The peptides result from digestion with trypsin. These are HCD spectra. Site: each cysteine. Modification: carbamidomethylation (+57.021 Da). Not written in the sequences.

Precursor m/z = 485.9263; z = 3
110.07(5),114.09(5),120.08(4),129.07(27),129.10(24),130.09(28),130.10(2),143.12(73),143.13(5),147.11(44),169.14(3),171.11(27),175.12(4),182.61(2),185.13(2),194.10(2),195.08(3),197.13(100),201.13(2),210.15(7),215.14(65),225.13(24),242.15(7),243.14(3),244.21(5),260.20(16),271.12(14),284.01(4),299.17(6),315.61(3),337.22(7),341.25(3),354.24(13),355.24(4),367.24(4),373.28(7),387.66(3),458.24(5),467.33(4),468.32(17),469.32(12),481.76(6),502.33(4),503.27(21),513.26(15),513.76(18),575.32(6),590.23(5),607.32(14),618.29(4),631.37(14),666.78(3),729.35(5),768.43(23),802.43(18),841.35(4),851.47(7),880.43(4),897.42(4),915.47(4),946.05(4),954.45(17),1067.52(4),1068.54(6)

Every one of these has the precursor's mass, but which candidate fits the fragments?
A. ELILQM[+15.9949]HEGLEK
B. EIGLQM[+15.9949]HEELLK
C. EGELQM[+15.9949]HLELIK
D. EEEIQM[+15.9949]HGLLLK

It's B: EIGLQM[+15.9949]HEELLK.

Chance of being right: 0.99
What each peak is:
ion	m/z
imm(H)	110.07
y1-H2O+	129.10
y1-NH3+	130.09
y1+	147.11
a2+	215.14
b2-H2O+	225.13
b2+	243.14
y2+	260.20
internal GLQ	299.17
y3+	373.28
y7++	458.24
y4+	502.33
y8-H2O++	513.26
y8-NH3++	513.76
y10-CH4SO++	575.32
y10++	607.32
y5+	631.37
y6+	768.43
y7-CH4SO+	851.47
y7+	915.47
b8+	954.45